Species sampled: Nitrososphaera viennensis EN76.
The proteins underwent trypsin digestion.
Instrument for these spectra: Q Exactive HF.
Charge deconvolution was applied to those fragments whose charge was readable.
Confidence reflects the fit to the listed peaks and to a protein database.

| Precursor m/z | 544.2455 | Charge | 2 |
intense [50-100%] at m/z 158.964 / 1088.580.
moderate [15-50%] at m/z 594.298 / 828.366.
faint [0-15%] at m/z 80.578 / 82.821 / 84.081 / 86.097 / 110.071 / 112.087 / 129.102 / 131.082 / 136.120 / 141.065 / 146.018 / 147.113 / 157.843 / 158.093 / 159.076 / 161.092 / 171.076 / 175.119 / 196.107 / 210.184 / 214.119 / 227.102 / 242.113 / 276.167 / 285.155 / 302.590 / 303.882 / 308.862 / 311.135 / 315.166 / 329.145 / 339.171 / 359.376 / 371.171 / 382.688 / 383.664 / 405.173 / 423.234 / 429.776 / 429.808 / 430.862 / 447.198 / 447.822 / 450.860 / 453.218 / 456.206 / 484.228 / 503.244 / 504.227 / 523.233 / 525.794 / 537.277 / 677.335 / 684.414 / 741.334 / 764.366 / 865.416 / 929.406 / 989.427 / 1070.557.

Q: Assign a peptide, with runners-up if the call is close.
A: GTTSM(+15.99)GNFTR
Match probability: 0.99

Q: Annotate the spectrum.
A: immonium R-NH3 112.087; a2 131.082; b2-H2O 141.065; y1-NH3 158.093; b2 159.076; y1 175.119; b3-H2O 242.113; y2 276.167; b4-H2O 329.145; y6-CH4SO^2 339.171; y6^2 371.171; y3 423.234; y8-H2O^2 456.206; y4 537.277; y5 594.298; y6-CH4SO 677.335; y6 741.334; y7-CH4SO 764.366; y7 828.366; y8-CH4SO 865.416; y8 929.406